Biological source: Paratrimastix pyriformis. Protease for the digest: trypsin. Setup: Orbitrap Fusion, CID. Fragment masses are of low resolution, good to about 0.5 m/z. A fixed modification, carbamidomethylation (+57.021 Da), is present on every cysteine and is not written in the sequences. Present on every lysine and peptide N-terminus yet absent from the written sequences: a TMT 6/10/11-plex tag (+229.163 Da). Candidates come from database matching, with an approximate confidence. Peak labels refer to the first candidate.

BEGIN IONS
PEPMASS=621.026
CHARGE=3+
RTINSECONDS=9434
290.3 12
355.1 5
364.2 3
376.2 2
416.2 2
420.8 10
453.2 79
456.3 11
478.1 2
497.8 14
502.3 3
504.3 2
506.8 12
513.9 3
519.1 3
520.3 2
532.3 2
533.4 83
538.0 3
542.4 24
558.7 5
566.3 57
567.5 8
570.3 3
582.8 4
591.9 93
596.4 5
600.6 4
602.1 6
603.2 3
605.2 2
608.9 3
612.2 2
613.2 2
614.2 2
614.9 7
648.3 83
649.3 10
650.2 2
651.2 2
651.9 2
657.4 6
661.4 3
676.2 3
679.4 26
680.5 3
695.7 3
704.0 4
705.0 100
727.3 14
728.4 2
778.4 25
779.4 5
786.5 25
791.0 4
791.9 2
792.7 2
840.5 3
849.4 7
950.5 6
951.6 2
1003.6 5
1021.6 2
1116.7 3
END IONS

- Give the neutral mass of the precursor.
  The expression (m/z − 1.00728) × 3 evaluates to 1860.056 Da.

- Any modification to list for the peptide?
  No reportable modification.

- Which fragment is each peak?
  - 290.3: y2
- 453.2: y3
- 566.3: y4
- 679.4: y5
- 778.4: y6
- 849.4: y7
- 950.5: y8
- 1021.6: y9
- 416.2: b2
- 727.3: b5
- 840.5: b6
- 420.8: b6++
- 456.3: b7++
- 506.8: b8++
- 542.4: b9++
- 591.9: b10++
- 648.3: b11++
- 705.0: b12++
- 786.5: b13++
- 661.4: y5-H2O
- 1003.6: y9-H2O
- 596.4: b4-H2O
- 497.8: b8-H2O++
- 533.4: b9-H2O++
- 680.5: y5 isotope
- 728.4: b5 isotope
- 779.4: y6 isotope
- 951.6: y8 isotope

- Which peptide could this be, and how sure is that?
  {"ADPTILATAVLLYDR": "very high"}

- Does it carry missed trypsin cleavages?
  No missed sites.

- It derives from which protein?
  Uncharacterized protein (PAPYR_515, A0ABQ8UVU6), residues 243 to 257.

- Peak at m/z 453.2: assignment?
  m/z 453.2 is y3: the last 3 residues (YDR), charge 1+.

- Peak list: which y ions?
  y2, y3, y4, y5, y6, y7, y8 and y9.